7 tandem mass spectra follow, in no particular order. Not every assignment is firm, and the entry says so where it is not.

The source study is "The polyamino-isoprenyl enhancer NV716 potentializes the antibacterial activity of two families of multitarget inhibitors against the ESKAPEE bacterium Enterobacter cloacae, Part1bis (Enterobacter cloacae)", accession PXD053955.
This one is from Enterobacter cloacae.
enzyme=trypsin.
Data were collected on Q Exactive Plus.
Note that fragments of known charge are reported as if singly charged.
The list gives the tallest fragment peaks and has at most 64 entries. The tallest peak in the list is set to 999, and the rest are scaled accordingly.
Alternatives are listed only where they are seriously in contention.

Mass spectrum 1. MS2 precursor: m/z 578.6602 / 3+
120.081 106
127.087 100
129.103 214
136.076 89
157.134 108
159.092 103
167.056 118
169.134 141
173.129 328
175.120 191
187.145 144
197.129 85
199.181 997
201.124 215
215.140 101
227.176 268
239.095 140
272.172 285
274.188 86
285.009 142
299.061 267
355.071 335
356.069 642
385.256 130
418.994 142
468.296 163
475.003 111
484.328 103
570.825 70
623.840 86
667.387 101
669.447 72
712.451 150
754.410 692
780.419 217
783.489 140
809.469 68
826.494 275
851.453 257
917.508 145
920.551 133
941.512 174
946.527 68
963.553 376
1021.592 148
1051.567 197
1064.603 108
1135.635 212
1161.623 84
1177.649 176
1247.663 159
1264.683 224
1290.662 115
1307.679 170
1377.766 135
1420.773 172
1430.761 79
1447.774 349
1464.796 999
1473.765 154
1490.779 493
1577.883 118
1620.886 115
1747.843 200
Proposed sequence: LLSLENTHNGK[Carbamyl]VLPR
Confidence in the match: 0.90
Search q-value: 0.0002
Assigned peaks: 175.120 y1 | 272.172 y2 | 385.256 y3 | 484.328 y4 | 712.451 y6 | 826.494 y7 | 963.553 y8 | 1064.603 y9 | 1307.679 y11 | 1420.773 y12 | 754.410 y13^2+ | 1620.886 y14 | 227.176 b2 | 809.469 y7-NH3 | 946.527 y8-NH3 | 1161.623 y10-NH3 | 1290.662 y11-NH3 | 1490.779 y13-NH3 | 199.181 a2

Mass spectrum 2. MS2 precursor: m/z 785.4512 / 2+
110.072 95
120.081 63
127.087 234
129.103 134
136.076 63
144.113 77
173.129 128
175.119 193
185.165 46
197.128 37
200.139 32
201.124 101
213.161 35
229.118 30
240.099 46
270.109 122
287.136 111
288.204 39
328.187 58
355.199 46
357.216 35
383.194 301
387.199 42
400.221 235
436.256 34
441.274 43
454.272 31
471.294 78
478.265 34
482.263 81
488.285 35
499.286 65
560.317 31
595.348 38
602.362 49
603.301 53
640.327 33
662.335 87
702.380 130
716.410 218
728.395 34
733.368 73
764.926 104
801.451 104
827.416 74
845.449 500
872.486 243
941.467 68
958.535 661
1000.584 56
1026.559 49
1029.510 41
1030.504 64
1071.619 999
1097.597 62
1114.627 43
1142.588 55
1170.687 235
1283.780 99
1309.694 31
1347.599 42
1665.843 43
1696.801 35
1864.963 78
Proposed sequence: K[Carbamyl]DLVLLENSGAVIR
Confidence in the match: 0.80
Alternative assignments: [Carbamyl]-KDLVLLENSGAVIR, 0.05; another sequence or form, 0.15
The doubt is over which residue is modified.
Assigned peaks under the best match: 175.119 y1 | 288.204 y2 | 602.362 y6 | 716.410 y7 | 845.449 y8 | 958.535 y9 | 1071.619 y10 | 1170.687 y11 | 1283.780 y12 | 287.136 b2 | 400.221 b3 | 499.286 b4 | 270.109 b2-NH3 | 383.194 b3-NH3 | 482.263 b4-NH3 | 595.348 b5-NH3 | 144.113 a1 | 471.294 a4 | 185.165 internal LV-CO | 201.124 internal DL-CO | 213.161 internal LV | 229.118 internal DL | 328.187 internal DLV | 441.274 internal DLVL

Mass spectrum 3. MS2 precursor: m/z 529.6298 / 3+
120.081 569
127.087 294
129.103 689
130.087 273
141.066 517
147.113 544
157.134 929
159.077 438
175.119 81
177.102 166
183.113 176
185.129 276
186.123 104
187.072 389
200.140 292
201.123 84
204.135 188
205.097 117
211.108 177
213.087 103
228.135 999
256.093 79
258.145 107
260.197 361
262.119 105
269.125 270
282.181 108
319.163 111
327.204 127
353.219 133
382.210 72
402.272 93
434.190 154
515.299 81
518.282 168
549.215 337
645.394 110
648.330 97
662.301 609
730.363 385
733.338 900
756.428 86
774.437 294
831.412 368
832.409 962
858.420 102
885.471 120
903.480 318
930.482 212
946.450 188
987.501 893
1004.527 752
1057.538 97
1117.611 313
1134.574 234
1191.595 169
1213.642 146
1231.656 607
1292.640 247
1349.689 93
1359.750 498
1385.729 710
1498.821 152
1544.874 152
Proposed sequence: ALK[Carbamyl]NLTEEDKAAIK
Confidence in the match: 0.70
Alternative assignments: [Carbamyl]-ALKNLTEEDKAAIK, 0.20
The doubt is over which residue is modified.
Assigned peaks under the best match: 147.113 y1 | 260.197 y2 | 402.272 y4 | 645.394 y6 | 774.437 y7 | 903.480 y8 | 1004.527 y9 | 1117.611 y10 | 1231.656 y11 | 185.129 b2 | 129.103 y1-H2O | 130.087 y1-NH3 | 756.428 y7-H2O | 885.471 y8-H2O | 987.501 y9-NH3 | 1213.642 y11-H2O | 1385.729 y12-NH3 | 1498.821 y13-NH3 | 157.134 a2

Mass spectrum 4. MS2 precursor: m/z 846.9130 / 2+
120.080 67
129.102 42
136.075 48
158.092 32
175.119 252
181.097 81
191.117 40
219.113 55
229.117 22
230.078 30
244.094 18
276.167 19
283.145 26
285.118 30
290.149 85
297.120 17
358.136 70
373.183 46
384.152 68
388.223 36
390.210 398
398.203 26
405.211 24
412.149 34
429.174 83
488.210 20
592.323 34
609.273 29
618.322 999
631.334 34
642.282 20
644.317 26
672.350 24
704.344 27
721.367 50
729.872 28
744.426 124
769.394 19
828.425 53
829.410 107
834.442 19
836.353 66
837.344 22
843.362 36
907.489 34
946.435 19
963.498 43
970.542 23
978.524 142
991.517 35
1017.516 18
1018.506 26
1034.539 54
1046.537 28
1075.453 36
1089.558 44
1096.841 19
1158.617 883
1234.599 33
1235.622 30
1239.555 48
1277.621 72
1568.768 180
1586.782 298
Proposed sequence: ASSGLNEAEIEK[Carbamyl]M[Oxidation]VR
Confidence in the match: 0.40
Alternative assignments: another sequence or form, 0.60
Assigned peaks: 175.119 y1 | 592.323 y4 | 721.367 y5 | 834.442 y6 | 963.498 y7 | 1034.539 y8 | 1277.621 y10 | 158.092 y1-NH3 | 704.344 y5-NH3 | 1017.516 y8-NH3 | 285.118 b4-H2O | 398.203 b5-H2O | 642.282 b7-NH3

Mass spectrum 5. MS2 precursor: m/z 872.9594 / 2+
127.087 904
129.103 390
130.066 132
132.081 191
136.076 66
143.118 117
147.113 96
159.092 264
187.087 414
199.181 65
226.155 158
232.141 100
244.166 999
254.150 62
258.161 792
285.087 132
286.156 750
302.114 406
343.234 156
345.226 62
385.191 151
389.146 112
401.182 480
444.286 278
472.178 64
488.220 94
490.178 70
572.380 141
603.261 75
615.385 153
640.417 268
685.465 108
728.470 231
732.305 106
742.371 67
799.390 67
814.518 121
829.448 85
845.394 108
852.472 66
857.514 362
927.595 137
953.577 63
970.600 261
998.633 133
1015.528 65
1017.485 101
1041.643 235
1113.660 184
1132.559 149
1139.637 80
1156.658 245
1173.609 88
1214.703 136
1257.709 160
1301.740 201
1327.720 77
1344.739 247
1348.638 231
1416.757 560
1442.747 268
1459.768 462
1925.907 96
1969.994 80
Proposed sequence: VWDSTDALELK[Carbamyl]TVPK
Confidence in the match: 0.90
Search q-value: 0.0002
Assigned peaks: 147.113 y1 | 244.166 y2 | 343.234 y3 | 444.286 y4 | 615.385 y5 | 728.470 y6 | 857.514 y7 | 970.600 y8 | 1041.643 y9 | 1156.658 y10 | 1257.709 y11 | 1344.739 y12 | 1459.768 y13 | 286.156 b2 | 401.182 b3 | 488.220 b4 | 129.103 y1-H2O | 226.155 y2-H2O | 953.577 y8-NH3 | 1139.637 y10-NH3 | 1327.720 y12-NH3 | 1442.747 y13-NH3 | 742.371 b13-H2O^2+ | 258.161 a2 | 302.114 internal WD | 389.146 internal WDS | 159.092 immonium W

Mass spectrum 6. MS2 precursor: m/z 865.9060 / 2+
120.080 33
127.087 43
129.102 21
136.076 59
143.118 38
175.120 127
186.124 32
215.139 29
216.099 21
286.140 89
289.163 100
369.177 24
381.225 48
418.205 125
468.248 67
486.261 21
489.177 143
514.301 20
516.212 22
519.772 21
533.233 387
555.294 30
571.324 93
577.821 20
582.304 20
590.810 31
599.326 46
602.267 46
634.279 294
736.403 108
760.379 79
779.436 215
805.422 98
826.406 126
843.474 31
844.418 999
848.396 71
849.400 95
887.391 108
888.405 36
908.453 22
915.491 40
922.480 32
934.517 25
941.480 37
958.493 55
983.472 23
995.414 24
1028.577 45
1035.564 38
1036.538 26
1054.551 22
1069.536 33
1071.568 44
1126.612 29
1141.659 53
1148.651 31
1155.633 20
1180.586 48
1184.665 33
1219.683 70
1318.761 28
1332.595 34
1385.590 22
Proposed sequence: ADVISLHC[Trioxidation]PLTDENR
Confidence in the match: 0.90
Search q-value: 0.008
Assigned peaks: 175.120 y1 | 289.163 y2 | 418.205 y3 | 533.233 y4 | 634.279 y5 | 844.418 y7 | 995.414 y8 | 1332.595 y11 | 286.140 b3 | 486.261 b5 | 736.403 b7 | 887.391 b8 | 516.212 y4-NH3 | 826.406 y7-H2O | 468.248 b5-H2O | 1180.586 b11-H2O | 215.139 internal LT | 489.177 internal SLHC[Trioxidation]

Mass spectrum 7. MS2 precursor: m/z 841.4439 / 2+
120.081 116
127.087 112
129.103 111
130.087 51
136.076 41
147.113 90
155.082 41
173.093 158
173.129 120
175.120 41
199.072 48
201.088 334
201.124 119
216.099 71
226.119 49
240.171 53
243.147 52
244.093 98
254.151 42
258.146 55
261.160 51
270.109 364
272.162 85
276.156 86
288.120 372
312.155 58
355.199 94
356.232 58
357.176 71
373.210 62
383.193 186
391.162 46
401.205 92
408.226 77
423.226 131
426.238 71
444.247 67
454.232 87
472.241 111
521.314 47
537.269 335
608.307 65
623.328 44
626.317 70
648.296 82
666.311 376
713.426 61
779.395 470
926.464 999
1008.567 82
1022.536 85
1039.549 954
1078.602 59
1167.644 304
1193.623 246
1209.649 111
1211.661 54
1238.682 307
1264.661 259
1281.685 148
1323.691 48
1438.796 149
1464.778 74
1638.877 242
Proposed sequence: AESLAK[Carbamyl]LFIENFEK
Confidence in the match: 0.90
Assigned peaks: 147.113 y1 | 276.156 y2 | 423.226 y3 | 537.269 y4 | 666.311 y5 | 779.395 y6 | 926.464 y7 | 1039.549 y8 | 1281.685 y10 | 201.088 b2 | 288.120 b3 | 401.205 b4 | 472.241 b5 | 129.103 y1-H2O | 130.087 y1-NH3 | 258.146 y2-H2O | 648.296 y5-H2O | 1193.623 y9-NH3 | 1264.661 y10-NH3 | 1464.778 y12-NH3 | 270.109 b3-H2O | 383.193 b4-H2O | 454.232 b5-H2O | 626.317 b6-NH3 | 173.093 a2 | 373.210 a4 | 444.247 a5 | 173.129 internal SL-CO | 201.124 internal SL | 216.099 internal EN-CO | 243.147 internal AK[Carbamyl] | 244.093 internal EN | 254.151 internal SLA-H2O | 261.160 internal LF | 272.162 internal SLA | 356.232 internal LAK[Carbamyl] | 357.176 internal IEN | 391.162 internal ENF | 120.081 immonium F